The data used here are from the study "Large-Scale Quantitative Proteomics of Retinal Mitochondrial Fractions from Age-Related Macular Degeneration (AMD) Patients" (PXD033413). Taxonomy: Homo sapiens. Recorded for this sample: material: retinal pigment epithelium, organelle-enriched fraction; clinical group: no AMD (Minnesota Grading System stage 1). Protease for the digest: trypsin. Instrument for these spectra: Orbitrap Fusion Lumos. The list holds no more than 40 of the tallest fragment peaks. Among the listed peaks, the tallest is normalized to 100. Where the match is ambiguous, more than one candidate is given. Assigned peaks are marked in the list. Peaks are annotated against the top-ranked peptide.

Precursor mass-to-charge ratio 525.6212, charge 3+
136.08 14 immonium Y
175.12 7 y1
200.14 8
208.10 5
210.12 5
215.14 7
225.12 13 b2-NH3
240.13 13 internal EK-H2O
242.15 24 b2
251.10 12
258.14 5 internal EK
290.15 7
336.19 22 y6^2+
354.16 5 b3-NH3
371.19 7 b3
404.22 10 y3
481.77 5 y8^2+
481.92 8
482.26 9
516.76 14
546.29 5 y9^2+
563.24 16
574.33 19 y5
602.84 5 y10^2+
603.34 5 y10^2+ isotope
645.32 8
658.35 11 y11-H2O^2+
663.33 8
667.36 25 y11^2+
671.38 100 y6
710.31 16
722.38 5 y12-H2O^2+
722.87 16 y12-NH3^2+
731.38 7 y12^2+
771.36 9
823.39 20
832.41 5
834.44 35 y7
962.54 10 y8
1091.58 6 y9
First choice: LQELEKYPGIQTR (confidence 99%)
Mods: none; Elemental formula: C70H115N19O22; Share of listed intensity explained: 70%; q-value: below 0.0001; Protein's organism: Homo sapiens; Observed mass: 1573.842 Da